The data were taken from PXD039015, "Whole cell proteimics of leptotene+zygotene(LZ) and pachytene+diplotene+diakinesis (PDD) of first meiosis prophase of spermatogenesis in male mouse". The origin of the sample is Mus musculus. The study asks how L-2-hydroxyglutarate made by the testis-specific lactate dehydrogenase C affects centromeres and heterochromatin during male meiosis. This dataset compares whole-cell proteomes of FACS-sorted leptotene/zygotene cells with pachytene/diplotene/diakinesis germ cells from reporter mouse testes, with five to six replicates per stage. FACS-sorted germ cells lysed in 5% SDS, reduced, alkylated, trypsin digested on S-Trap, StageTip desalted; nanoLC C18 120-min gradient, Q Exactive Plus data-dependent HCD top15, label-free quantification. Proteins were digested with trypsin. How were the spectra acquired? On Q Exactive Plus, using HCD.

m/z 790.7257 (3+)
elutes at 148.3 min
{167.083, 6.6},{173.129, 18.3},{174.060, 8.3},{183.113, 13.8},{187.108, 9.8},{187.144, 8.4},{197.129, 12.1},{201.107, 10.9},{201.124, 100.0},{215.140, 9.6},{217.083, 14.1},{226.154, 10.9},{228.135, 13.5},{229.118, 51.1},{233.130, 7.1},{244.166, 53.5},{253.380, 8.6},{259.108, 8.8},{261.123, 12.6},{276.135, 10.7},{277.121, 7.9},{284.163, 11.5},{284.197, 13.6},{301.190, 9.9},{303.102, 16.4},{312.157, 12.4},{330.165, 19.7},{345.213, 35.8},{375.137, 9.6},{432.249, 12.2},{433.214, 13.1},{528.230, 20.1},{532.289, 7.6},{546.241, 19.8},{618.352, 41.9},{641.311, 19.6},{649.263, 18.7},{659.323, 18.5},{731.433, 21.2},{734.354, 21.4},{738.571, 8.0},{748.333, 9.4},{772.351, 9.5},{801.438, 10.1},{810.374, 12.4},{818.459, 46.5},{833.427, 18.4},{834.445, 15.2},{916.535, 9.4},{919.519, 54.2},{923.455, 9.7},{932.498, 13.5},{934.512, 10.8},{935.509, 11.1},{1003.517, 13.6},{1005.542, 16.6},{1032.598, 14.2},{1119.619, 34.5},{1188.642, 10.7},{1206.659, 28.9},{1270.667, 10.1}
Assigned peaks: 187.108 -> int(SV) | 187.144 -> int(LT-CO) | 197.129 -> int(LT-H2O) | 201.124 -> a2 | 215.140 -> int(LT) | 217.083 -> int(TD) | 226.154 -> y2-H2O | 229.118 -> b2 | 244.166 -> y2 | 312.157 -> b3-H2O | 330.165 -> b3 | 345.213 -> y3 | 432.249 -> y4 | 528.230 -> b5-H2O | 546.241 -> b5 | 618.352 -> y6 | 641.311 -> b6-H2O | 659.323 -> b6 | 731.433 -> y7 | 772.351 -> b7-H2O | 801.438 -> y8-NH3 | 818.459 -> y8 | 919.519 -> y9 | 1032.598 -> y10 | 1119.619 -> y11 | 1188.642 -> y12-H2O | 1206.659 -> y12
Leading candidate: DLTDTLMENMSSLTSLSVSTPK, confident, 99%
Modified residues: none
Precursor mass error: +8.9 ppm
Intensity explained: 63%
Bonds covered: 14 of 21
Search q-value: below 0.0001
Protein: SCY1-like protein 2 (Scyl2, Q8CFE4)
Protein positions: 718-739
Taxon: Mus musculus
Order not fixed by the main ion series: D1-L2, D4-T5, M7-M10, S17-V18, P21-K22